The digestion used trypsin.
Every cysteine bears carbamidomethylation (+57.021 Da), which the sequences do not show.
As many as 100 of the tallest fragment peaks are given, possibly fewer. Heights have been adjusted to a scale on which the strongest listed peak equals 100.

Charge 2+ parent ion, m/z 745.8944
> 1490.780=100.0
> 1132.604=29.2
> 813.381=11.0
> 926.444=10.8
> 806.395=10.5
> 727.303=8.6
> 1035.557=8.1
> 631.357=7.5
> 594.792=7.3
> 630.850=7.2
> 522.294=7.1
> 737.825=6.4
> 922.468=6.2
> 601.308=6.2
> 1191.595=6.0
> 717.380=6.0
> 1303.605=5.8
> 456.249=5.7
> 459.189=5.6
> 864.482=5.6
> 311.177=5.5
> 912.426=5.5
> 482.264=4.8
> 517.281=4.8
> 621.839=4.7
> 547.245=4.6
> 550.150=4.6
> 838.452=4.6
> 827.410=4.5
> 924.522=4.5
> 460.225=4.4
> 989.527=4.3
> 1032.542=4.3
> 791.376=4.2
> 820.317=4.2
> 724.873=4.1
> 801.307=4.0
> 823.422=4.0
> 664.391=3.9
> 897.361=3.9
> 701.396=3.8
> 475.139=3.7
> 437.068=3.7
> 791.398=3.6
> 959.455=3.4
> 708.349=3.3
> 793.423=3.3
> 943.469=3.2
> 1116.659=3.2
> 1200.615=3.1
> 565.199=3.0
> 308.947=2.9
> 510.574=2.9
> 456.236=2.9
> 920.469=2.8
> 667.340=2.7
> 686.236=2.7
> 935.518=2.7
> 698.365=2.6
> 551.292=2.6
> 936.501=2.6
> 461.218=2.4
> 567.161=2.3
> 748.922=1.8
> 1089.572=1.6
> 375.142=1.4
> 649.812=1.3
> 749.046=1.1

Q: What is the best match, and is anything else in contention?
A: TEKPLEELYNVR [99%]

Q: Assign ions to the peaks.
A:
456.249,b4
551.292,y4
621.839,y10-H2O 2+
630.850,y10 2+
631.357,y10 2+ 13C
698.365,b6
793.423,y6
827.410,b7
922.468,y7
1035.557,y8
1132.604,y9